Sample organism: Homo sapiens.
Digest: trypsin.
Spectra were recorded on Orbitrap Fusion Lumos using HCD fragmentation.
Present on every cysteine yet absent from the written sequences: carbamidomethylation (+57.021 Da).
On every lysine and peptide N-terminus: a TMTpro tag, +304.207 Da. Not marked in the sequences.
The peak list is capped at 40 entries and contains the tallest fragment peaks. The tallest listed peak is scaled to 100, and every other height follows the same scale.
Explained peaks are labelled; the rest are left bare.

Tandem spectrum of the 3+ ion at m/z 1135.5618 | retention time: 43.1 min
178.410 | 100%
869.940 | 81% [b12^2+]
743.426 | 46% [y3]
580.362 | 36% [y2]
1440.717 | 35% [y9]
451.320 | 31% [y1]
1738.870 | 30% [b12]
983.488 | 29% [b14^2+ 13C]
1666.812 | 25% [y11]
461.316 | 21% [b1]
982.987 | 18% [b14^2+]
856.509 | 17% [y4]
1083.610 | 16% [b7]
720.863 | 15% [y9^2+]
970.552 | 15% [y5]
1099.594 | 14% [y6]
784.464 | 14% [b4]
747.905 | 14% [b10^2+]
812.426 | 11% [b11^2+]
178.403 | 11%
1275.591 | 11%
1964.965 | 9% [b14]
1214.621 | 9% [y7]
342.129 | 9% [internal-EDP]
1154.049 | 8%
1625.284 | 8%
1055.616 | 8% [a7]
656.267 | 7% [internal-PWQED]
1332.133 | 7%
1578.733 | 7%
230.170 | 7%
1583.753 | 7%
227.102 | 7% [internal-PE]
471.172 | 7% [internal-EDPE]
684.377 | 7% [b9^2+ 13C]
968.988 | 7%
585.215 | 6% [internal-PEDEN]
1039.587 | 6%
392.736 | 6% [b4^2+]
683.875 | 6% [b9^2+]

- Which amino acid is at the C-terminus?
  Lysine, written K.

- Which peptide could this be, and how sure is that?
  RPPEPTTPWQEDPEPEDENLYEK
Assignment confidence: almost certain

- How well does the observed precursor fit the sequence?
  Expected m/z 1135.5641; deviation -2.0 ppm.

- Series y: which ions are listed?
  y1, y2, y3, y4, y5, y6, y7, y9 and y11.

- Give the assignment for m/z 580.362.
  For m/z 580.362, the assignment is y2: the last 2 residues (EK), charge 1+.